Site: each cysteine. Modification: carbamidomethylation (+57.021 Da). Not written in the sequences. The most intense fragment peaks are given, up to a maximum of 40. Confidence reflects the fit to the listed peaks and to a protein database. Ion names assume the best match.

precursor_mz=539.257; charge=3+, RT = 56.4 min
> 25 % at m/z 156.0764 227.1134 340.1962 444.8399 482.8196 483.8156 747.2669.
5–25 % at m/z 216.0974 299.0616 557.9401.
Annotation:
ion	m/z
y1	156.0764
b2	216.0974
y2	227.1134
y3	340.1962
Proposed sequence: TNDAAGDGTTTATVLAH (prob. 0.85)
Molecular formula: C65H106N20O28 | Monoisotopic mass: 1614.7485 Da | Share of listed intensity explained: 43% | Bond coverage: 4 of 16 | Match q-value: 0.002 | Measured neutral mass: 1614.749 Da | Cleavage: one end was not made by the enzyme | Residues the ladder does not order: T1-N2, D3-V14

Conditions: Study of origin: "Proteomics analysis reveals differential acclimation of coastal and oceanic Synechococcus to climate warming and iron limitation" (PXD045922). The proteins had been digested by trypsin. Run on Q Exactive.